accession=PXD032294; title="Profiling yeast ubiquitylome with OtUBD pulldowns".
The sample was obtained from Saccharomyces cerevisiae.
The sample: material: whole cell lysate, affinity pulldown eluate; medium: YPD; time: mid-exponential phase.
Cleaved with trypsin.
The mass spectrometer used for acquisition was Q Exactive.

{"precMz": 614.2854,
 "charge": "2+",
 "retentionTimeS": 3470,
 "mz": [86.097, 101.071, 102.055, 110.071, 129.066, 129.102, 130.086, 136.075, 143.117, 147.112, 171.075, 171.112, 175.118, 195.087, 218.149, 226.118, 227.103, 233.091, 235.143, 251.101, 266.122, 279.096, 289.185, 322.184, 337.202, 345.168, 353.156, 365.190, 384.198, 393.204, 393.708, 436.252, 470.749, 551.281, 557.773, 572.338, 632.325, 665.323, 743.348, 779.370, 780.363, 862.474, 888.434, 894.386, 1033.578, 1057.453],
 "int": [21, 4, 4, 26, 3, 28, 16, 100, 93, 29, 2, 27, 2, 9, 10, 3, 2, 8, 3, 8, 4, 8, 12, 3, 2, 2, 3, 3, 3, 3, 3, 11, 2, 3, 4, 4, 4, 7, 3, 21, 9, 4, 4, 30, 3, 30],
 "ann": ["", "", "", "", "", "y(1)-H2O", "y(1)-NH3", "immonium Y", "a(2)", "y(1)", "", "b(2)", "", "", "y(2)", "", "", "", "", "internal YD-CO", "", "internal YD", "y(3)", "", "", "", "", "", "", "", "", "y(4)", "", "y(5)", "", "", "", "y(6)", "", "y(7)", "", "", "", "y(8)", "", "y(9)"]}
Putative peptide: AVYDNNDFAAK (very high)
Modifications: none
Molecular formula: C54H78N14O19
Calculated monoisotopic mass: 1226.5568 Da
Precursor mass error: -0.4 ppm
Bond coverage: 9 of 10
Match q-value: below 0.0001